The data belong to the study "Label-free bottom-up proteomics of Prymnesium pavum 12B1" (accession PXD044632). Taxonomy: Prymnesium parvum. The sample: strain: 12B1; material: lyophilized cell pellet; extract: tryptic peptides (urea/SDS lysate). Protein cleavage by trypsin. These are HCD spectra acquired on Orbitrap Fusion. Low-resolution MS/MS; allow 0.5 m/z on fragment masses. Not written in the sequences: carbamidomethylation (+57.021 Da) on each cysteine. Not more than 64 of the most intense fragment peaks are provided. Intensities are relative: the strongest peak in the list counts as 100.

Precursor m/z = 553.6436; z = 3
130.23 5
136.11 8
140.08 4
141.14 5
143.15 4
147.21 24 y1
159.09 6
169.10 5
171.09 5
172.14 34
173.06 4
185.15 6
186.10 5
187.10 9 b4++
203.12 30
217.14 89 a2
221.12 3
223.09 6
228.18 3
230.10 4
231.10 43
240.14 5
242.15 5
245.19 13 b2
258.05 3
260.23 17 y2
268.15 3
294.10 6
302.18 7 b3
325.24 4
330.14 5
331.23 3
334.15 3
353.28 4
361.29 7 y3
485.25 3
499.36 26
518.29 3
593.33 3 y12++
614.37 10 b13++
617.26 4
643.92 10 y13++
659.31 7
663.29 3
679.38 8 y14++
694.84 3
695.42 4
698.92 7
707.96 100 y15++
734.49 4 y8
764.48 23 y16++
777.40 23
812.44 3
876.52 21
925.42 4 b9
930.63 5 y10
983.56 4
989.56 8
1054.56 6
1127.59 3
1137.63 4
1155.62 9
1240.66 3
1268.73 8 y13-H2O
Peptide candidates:
* MLGATVRPVASGSATLK | 99%
PTMs: none | Elemental formula: C71H127N21O22S | Theoretical neutral mass: 1657.9185 Da | Precursor mass error: -5.8 ppm | Protein match: Tryptophan synthase (AB1Y20_005804, A0AB34J0V0) | Taxon: Prymnesium parvum | Precursor neutral mass: 1657.909 Da | Stretches of unproven order: V6-R7, P8-V9, A10-S13